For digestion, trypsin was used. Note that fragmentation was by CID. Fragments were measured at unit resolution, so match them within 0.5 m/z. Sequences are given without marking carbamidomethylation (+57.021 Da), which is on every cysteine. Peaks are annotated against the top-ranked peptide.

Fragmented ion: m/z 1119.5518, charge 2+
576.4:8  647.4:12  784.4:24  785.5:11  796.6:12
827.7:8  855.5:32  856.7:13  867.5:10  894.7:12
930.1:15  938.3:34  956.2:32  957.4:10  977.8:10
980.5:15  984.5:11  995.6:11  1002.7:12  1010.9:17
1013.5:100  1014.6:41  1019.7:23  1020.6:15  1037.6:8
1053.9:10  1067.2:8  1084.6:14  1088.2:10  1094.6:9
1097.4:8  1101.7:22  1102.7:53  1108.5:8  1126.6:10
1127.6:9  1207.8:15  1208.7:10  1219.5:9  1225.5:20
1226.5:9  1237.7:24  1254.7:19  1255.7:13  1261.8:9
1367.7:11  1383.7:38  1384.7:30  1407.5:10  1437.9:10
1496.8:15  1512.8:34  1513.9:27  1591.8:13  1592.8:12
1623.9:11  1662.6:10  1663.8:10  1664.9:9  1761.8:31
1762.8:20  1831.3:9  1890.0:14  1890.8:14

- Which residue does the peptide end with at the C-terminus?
  K, lysine.

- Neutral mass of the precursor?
  With 1.00728 as the proton mass, (m/z − 1.00728) × 2 = 2237.089 Da.

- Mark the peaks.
  - y(5)+, 576.4
- y(6)+, 647.4
- y(7)+, 784.4
- y(7)+ isotope, 785.5
- b(14)++, 796.6
- y(8)+, 855.5
- y(8)+ isotope, 856.7
- y(16)++, 894.7
- y(17)++, 938.3
- b(8)+, 984.5
- y(10)+, 1013.5
- y(10)+ isotope, 1014.6
- y(18)++, 1019.7
- a(9)+, 1084.6
- b(9)-H2O+, 1094.6
- y(11)+, 1126.6
- y(11)+ isotope, 1127.6
- b(10)+, 1225.5
- b(10)+ isotope, 1226.5
- y(12)-NH3+, 1237.7
- y(12)+, 1254.7
- y(12)+ isotope, 1255.7
- y(13)+, 1383.7
- y(13)+ isotope, 1384.7
- y(14)+, 1512.8
- y(14)+ isotope, 1513.9
- b(14)+, 1591.8
- b(14)+ isotope, 1592.8
- y(15)-NH3+, 1623.9
- b(16)+, 1761.8
- b(16)+ isotope, 1762.8
- b(17)+, 1890.0

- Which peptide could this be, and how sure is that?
  SLYSFQEEQLGTAHAVQMAK (99%)

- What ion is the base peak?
  m/z 1013.5 is labelled y(10)+, which refers to the last 10 residues (GTAHAVQMAK), charge 1+.

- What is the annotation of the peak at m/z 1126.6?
  The ion at m/z 1126.6 is y(11)+, corresponding to the last 11 residues (LGTAHAVQMAK), charge 1+.

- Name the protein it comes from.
  Bifunctional protein GlmU (gcaD, A0A0H3KEI8), residues 69 to 88.